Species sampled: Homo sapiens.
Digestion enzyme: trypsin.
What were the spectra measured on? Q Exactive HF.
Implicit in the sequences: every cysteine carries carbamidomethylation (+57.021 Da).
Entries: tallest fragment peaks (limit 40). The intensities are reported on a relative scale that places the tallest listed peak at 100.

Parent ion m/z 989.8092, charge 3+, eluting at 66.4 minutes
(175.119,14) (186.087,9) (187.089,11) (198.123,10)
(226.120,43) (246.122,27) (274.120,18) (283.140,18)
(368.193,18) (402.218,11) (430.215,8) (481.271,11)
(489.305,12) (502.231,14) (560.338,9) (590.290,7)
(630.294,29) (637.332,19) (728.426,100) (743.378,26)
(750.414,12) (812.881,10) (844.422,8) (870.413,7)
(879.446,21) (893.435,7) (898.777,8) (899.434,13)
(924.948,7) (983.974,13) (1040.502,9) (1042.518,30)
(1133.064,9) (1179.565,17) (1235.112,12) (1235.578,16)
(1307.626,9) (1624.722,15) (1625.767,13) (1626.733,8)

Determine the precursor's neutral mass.
Result 2966.406 Da; calc: (m/z − 1.00728) × 3.

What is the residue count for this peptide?
Length: 25 residues.

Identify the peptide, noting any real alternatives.
1. SWPQGFGQLTQLGMEQHYELGEYIR (confidence 99%)

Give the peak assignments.
y1 175.119, a2 246.122, b2 274.120, int(PQG) 283.140, y9^2 590.290, y5 637.332, y6 750.414, y13^2 812.881, y7 879.446, y15-NH3^2 924.948, y16^2 983.974, y17^2 1040.502, y8 1042.518, y19^2 1133.064, y9 1179.565, y21^2 1235.112, y10 1307.626, y13 1624.722

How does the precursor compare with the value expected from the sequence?
m/z calculated: 989.8080. Resulting error: +1.2 ppm.

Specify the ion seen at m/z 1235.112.
The ion at m/z 1235.112 is y21^2, corresponding to the last 21 residues (GFGQLTQLGMEQHYELGEYIR), charge 2+.

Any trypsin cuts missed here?
None.